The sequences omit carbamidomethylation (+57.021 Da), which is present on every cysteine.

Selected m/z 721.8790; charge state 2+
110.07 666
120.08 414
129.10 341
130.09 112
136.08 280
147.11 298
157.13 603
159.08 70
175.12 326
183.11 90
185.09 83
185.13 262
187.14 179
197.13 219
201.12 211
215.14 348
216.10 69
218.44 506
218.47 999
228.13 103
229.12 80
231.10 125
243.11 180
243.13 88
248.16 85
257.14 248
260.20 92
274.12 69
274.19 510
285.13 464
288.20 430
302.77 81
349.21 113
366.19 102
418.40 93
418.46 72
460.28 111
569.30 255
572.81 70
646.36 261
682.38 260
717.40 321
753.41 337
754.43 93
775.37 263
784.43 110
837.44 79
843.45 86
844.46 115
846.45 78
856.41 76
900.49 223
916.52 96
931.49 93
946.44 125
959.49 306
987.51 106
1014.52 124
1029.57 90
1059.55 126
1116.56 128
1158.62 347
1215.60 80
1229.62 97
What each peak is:
110.07,immonium H
120.08,immonium F
175.12,y1
257.14,a2
274.19,y2
285.13,b2
366.19,b3-H2O
784.43,y7
931.49,y8
1059.55,y9
1158.62,y10
Peptide matches:
* HFVQFGPIQDVR (99%)
Mass error: -2.2 ppm; Explained intensity: 25%; Protein: RE71384p (Rox8, Q8SZP5); Protein positions: 241-252; Protein's organism: Drosophila melanogaster; Measured neutral mass: 1441.743 Da; Order not shown by the fragments: H1-F2, G6-D10
Probable second peptide in the scan: LTTNNFALGYTTK/2 at m/z 722.38, with y1 147.11, b2 215.14, y2 248.16, y3 349.21, y6 682.38, y7 753.41, y8 900.49, y9 1014.52, y11 1229.62

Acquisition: Sample origin: Drosophila melanogaster. Recorded for this sample: material: flight muscle. Digested with trypsin. Spectra were acquired by HCD fragmentation; the instrument was Q Exactive HF.